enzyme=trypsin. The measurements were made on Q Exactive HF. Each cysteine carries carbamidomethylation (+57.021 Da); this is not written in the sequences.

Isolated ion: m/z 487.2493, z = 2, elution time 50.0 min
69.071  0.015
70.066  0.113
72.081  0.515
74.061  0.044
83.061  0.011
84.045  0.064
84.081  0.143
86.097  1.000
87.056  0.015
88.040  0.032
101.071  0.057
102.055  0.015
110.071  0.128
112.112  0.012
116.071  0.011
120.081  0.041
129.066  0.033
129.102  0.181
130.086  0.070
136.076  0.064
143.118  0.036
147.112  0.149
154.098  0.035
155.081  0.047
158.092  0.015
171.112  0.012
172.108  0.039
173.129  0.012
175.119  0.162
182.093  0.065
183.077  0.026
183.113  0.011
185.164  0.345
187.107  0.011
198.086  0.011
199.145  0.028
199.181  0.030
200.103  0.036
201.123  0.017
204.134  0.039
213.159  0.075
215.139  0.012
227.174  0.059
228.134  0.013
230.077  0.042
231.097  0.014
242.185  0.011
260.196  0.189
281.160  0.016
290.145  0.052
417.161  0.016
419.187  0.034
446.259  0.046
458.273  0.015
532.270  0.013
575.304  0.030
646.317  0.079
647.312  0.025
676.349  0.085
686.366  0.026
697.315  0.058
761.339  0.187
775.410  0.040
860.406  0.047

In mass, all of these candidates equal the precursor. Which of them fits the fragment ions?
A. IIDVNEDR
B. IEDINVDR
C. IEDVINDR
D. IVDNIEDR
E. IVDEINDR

D - IVDNIEDR. Counting the matched b and y ions gives 5 for A, 3 for B, 3 for C, 8 for D and 6 for E.

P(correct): 0.99
What each peak is:
y1	175.119
y2	290.145
y3	419.187
y4	532.270
y5	646.317
y6	761.339
y7	860.406
b2	213.159
y1-NH3	158.092
a2	185.164
internal NI	228.134
internal DN	230.077
V immonium	72.081
E-H2O immonium	84.045
L/I immonium	86.097
N immonium	87.056
D immonium	88.040
E immonium	102.055